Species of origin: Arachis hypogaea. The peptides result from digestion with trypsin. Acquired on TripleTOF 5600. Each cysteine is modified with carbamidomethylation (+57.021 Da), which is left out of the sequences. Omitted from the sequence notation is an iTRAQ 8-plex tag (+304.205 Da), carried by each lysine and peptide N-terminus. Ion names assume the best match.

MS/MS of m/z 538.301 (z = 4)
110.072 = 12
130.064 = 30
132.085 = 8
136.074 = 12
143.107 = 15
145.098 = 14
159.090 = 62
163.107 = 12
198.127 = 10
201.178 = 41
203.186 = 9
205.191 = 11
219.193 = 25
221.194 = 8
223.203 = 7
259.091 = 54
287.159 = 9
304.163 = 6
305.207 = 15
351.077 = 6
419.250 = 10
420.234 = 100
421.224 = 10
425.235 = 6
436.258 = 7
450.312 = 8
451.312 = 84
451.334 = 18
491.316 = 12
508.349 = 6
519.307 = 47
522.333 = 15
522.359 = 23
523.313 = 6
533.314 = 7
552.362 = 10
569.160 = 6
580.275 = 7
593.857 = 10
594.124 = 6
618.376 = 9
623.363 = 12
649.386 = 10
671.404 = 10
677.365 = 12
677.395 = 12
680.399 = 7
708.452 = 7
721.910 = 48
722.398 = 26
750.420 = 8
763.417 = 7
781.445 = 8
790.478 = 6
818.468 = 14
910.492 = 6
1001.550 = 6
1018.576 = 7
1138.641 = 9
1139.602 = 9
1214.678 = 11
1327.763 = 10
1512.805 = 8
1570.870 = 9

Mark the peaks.
451.312: y1 +K, 522.359: y2 +A, 420.234: b1 +D, 533.314: b2 +L, 763.417: b4 +ET, 1018.576: b6 +VR, 1214.678: b8 +PV, 1327.763: b9 +I, 721.910: b10²⁺ +D, 1001.550: b6-NH3, 425.235: internal PVID, 159.090: imm W, 305.207: tag ion

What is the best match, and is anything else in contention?
1) DLETVRPVIDWAK [very strong, 99%]

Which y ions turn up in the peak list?
y1 and y2.

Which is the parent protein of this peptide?
NAD-dependent epimerase/dehydratase domain-containing protein (Ahy_B02g058171, A0A445AE11), residues 171 to 183; number of other genes with the same peptide: 1.